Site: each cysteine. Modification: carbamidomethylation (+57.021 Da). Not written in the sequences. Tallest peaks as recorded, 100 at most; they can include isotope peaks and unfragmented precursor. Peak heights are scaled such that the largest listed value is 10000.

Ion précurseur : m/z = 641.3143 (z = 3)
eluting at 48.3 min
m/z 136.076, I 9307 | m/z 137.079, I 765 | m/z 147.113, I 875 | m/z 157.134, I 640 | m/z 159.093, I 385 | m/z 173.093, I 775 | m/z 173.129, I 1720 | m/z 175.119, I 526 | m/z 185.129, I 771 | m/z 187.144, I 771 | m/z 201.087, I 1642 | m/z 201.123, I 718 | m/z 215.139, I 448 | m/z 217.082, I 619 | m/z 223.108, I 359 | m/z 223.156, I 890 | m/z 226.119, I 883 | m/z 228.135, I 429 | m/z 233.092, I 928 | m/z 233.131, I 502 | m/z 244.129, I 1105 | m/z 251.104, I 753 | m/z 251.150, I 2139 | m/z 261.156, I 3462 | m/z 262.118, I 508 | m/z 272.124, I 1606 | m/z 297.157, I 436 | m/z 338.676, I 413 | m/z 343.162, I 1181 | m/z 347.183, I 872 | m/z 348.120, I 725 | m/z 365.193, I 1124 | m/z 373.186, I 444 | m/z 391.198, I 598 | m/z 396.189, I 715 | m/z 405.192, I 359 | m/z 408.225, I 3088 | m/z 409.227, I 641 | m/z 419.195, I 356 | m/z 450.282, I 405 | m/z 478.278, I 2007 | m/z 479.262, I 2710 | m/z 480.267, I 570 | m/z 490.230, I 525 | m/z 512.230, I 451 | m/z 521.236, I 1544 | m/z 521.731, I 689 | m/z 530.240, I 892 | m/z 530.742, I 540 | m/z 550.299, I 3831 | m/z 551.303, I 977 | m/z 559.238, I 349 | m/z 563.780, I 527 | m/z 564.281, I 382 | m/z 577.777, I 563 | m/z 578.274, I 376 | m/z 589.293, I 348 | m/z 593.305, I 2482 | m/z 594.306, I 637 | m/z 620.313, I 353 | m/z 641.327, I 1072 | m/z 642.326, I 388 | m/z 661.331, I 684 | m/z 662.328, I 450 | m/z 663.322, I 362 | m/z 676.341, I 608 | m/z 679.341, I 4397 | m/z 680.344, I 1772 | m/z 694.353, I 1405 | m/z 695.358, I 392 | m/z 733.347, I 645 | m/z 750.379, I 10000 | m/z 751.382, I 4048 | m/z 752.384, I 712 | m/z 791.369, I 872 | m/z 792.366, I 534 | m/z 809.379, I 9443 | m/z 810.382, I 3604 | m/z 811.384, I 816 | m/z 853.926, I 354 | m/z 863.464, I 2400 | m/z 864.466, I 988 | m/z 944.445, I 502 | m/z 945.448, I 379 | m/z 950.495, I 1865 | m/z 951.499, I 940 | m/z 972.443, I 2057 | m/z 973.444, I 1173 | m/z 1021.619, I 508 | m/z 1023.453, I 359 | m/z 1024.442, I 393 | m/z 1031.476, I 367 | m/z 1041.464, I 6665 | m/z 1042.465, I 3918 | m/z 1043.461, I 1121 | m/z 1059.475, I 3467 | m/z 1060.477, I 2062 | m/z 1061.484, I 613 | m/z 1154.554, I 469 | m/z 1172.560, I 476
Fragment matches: 147.113 y1 +K, 261.156 y2 +N, 408.225 y3 +F, 479.262 y4 +A, 550.299 y5 +A, 679.341 y6 +E, 750.379 y7 +A, 863.464 y8 +I, 950.495 y9 +S, 251.150 b2 +HL, 365.193 b3 +N, 478.278 b4 +I, 593.305 b5 +D, 297.157 b5 2+, 694.353 b6 +T, 809.379 b7 +D, 405.192 b7 2+, 972.443 b8 +Y, 1059.475 b9 +S, 530.240 b9 2+, 1172.560 b10 +I, 244.129 y2-NH3, 391.198 y3-NH3, 661.331 y6-H2O, 733.347 y7-NH3, 347.183 b3-H2O, 676.341 b6-H2O, 338.676 b6-H2O 2+, 791.369 b7-H2O, 396.189 b7-H2O 2+, 1041.464 b9-H2O, 521.236 b9-H2O 2+, 521.731 b9-NH3 2+, 1154.554 b10-H2O, 577.777 b10-H2O 2+, 223.156 a2, 450.282 a4, 944.445 a8, 1031.476 a9, 157.134 int IA-CO, 173.093 int AE-CO, 173.129 int SI-CO, 185.129 int IA, 201.087 int AE, 201.123 int SI, 217.082 int DT, 223.108 int YS-CO, 228.135 int LN, 233.092 int YS-H2O, 251.104 int YS, 262.118 int FN, 272.124 int AEA, 343.162 int NID, 419.195 int EAAF, 136.076 imm(Y), 137.079 imm(Y) M+1, 409.227 y3 M+1, 480.267 y4 M+1, 530.742 b9 2+ M+1, 551.303 y5 M+1, 578.274 b10-H2O 2+ M+1, 594.306 b5 M+1, 662.328 y6-H2O M+1, 663.322 y6-H2O M+2, 680.344 y6 M+1, 695.358 b6 M+1, 751.382 y7 M+1, 752.384 y7 M+2, 792.366 b7-H2O M+1, 810.382 b7 M+1, 811.384 b7 M+2, 864.466 y8 M+1, 945.448 a8 M+1, 951.499 y9 M+1, 973.444 b8 M+1, 1042.465 b9-H2O M+1, 1043.461 b9-H2O M+2, 1060.477 b9 M+1, 1061.484 b9 M+2
Best match: HLNIDTDYSIAEAAFNK (firm)
Modifications: none | Molecular formula: C85H128N22O29 | Monoisotopic mass: 1920.9218 Da | Bonds covered: 15 of 16 | Source protein: Maltodextrin-binding protein (malE, A0A6L9JMS6) | Neutral mass: 1920.921 Da | Order not fixed by the main ion series: H1-L2

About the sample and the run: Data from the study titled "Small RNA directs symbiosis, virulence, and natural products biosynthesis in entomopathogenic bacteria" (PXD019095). The sample was sourced from Photorhabdus laumondii. The proteins had been digested by trypsin. The instrument in this experiment was Q Exactive.